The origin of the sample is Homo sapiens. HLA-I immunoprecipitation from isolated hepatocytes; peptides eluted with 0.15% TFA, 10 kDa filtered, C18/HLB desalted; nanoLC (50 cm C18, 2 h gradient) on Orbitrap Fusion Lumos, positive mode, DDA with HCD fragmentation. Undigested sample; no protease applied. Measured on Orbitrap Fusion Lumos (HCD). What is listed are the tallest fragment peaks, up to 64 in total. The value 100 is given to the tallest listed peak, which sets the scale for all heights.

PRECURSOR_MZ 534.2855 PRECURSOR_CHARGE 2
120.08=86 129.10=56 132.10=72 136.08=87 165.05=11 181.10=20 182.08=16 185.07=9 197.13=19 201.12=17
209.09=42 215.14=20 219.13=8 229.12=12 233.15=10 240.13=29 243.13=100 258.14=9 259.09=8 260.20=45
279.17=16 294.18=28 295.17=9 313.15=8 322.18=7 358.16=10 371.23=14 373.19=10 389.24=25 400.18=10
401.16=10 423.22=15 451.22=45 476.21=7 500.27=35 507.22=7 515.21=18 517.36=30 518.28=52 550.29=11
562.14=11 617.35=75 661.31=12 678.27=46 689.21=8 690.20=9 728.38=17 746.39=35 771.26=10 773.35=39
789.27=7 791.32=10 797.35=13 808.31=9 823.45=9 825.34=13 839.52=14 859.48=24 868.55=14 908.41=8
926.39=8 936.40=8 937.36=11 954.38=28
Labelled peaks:
y1 132.10
y2 260.20
y3 389.24
y4 518.28
y5 617.35
y6 746.39
y7 859.48
b2 209.09
b3 322.18
b4 451.22
b5 550.29
y3-18 371.23
y4-18 500.27
y6-18 728.38
a2 181.10
a3 294.18
a4 423.22
EVE internal 358.16
Candidate: [-17.0265]-QPLEVEEKL, probability 99%
Modifications: cyclisation to pyroglutamate on the N-terminus | Elemental formula: C48H78N10O17 | Precursor mass error: +1.7 ppm | Share of listed intensity explained: 39% | Organism: Homo sapiens | Neutral mass: 1066.556 Da | Stretches of unproven order: Q1-P2